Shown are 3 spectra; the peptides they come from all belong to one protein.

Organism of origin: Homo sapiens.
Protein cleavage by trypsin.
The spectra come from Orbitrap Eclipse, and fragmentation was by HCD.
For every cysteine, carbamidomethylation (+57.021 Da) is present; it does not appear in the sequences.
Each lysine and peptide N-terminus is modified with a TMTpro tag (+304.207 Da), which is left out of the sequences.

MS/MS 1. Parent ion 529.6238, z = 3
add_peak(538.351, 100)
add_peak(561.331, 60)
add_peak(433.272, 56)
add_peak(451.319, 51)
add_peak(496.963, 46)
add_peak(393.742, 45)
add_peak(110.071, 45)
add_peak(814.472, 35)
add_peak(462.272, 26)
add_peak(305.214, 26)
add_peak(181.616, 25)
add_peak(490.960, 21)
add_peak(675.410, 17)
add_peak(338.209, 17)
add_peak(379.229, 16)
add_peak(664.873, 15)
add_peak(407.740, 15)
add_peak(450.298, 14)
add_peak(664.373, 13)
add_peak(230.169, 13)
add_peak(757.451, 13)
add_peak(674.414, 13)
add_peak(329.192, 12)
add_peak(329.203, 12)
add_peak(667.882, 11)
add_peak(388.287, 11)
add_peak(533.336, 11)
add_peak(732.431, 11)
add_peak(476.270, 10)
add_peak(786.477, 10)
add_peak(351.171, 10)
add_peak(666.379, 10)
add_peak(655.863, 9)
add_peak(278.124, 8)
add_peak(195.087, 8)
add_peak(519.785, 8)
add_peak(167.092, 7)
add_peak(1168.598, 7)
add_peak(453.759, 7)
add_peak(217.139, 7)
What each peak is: {"538.351": "y2+", "561.331": "b2+", "433.272": "b1+", "451.319": "y1+", "496.963": "precursor-H3PO4+++", "110.071": "Imm-H", "814.472": "b5-H3PO4+", "305.214": "intact tag", "675.410": "y3+", "338.209": "y3++", "757.451": "b4-H3PO4+", "674.414": "b3+", "329.203": "y3-H2O++", "533.336": "a2+", "732.431": "y4+", "476.270": "b6-H3PO4++", "195.087": "internal GH", "519.785": "b7-H3PO4++", "167.092": "internal GH-CO"}
Possible sequences:
#1 QQLT[Phospho]GHSK, probability 99%

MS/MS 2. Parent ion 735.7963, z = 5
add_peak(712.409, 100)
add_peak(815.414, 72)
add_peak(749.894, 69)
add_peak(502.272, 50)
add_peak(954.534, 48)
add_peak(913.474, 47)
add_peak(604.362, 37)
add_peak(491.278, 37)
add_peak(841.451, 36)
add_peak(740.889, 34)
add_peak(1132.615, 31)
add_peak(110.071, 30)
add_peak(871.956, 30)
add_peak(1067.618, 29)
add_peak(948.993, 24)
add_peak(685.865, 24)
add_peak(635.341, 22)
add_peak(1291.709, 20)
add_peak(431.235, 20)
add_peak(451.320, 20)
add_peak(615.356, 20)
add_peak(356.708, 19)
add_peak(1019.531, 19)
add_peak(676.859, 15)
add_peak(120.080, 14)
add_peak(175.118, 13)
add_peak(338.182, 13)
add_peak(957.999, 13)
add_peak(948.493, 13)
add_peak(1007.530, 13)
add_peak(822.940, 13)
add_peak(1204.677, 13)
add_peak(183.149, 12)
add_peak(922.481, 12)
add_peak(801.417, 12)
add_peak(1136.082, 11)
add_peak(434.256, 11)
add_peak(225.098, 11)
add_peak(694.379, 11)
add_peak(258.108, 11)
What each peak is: {"712.409": "y7+", "815.414": "b12++", "749.894": "b11++", "502.272": "y5+", "954.534": "y9+", "913.474": "b14-H2O++", "604.362": "b3+", "491.278": "b2+", "841.451": "y8+", "740.889": "b11-H2O++", "1132.615": "b8+", "110.071": "Imm-H", "871.956": "b13++", "1067.618": "y10+", "948.993": "b15-H2O++", "685.865": "b10++", "635.341": "b9++", "1291.709": "y12+", "431.235": "y4+", "615.356": "y6+", "356.708": "y7++", "1019.531": "b7+", "676.859": "b10-H2O++", "175.118": "y1+", "338.182": "internal ISH", "957.999": "b15++", "948.493": "b6+", "1007.530": "b16++", "822.940": "y15-NH3++", "1204.677": "y11+", "922.481": "b14++", "1136.082": "b18++", "434.256": "b1+", "225.098": "internal SH", "258.108": "internal QE"}
Possible sequences:
#1 EGISQEALHTQMLTAVQEISHLIEPLANAAR, probability 99%

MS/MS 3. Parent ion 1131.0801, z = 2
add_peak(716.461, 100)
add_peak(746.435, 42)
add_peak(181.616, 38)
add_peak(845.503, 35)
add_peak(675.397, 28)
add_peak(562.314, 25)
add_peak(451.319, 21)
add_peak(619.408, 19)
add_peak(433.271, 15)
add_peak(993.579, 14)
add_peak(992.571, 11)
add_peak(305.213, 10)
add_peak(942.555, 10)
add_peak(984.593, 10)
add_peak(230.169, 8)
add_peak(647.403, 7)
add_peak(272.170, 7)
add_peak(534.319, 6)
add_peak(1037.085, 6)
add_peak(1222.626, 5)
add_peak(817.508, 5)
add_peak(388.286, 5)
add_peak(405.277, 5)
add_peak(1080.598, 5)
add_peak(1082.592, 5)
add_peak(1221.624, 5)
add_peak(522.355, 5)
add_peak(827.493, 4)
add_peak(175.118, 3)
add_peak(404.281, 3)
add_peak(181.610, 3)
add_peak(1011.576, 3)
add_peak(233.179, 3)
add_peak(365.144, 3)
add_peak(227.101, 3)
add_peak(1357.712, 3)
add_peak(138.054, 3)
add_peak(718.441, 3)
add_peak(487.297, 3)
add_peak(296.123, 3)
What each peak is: {"716.461": "y4+", "746.435": "b4+", "845.503": "b5+", "675.397": "b3+", "562.314": "b2+", "451.319": "y1+", "619.408": "y3+", "433.271": "b1+", "992.571": "b6+", "305.213": "intact tag", "942.555": "y6+", "647.403": "a3+", "534.319": "a2+", "1222.626": "b8-H3PO4+ iso1", "817.508": "a5+", "405.277": "a1+", "1221.624": "b8-H3PO4+", "522.355": "y2+", "827.493": "b5-H2O+", "1011.576": "y7-H3PO4+", "227.101": "internal PE", "718.441": "a4+"}
Possible sequences:
#1 QELAVFCS[Phospho]PEPPAK, probability 99%

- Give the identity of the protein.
  Talin-1 (TLN1, Q9Y490).